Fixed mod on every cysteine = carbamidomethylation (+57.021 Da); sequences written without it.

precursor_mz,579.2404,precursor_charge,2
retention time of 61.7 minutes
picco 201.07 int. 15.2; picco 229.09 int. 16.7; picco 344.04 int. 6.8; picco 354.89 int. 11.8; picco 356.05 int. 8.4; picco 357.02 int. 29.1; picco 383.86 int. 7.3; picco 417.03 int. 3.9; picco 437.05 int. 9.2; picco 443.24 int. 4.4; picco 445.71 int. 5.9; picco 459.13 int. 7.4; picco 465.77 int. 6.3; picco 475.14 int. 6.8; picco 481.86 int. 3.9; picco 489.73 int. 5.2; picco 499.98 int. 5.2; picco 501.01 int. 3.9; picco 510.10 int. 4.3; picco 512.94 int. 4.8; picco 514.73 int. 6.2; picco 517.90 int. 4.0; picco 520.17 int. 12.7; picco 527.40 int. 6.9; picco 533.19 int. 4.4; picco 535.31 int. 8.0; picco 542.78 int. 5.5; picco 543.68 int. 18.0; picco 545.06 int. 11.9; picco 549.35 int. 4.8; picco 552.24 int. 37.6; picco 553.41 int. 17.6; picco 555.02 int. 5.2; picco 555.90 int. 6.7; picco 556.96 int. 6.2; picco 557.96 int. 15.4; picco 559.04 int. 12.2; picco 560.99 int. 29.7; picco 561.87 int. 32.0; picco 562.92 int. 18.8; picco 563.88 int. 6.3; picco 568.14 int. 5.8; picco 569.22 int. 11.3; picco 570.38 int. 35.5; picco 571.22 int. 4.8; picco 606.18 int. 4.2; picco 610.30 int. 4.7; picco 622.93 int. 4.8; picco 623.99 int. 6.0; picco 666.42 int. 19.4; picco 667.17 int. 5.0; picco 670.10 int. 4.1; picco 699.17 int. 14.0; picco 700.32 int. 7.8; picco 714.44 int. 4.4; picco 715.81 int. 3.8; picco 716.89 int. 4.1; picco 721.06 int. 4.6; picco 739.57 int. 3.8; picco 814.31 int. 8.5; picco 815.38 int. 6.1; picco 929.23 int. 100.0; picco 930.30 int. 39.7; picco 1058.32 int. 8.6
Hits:
#1 VEDDFDFDR 99%
Molecular formula: C50H68N12O20 | Precursor error: -0.9 ppm | Bonds covered: 6 of 8 | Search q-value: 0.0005 | Neutral mass: 1156.466 Da | Order taken from the database: F7-R9
Peak labels:
* 437.05 = y(3)
* 552.24 = y(4)
* 699.17 = y(5)
* 814.31 = y(6)
* 929.23 = y(7)
* 1058.32 = y(8)
* 229.09 = b(2)
* 344.04 = b(3)
* 459.13 = b(4)
* 606.18 = b(5)
* 721.06 = b(6)
* 201.07 = a(2)
* 570.38 = prec-H2O²⁺
* 553.41 = y(4) isotope
* 700.32 = y(5) isotope
* 930.30 = y(7) isotope

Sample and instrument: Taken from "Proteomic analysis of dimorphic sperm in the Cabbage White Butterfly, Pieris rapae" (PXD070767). Species sampled: Pieris rapae rapae. Sperm from ejaculatory duct separated by panning in PBS with protease inhibitor, pelleted; tryptic peptides on 50 cm PepMap C18, 240 min gradient, Orbitrap Fusion Lumos DDA positive mode, CID MS2; label-free quantification in Proteome Discoverer 2.4. Recorded for this sample: health: wild-caught adult male. The digestion used trypsin. Instrument: Orbitrap Fusion Lumos; fragmentation: CID. Low-resolution MS/MS; allow 0.5 m/z on fragment masses.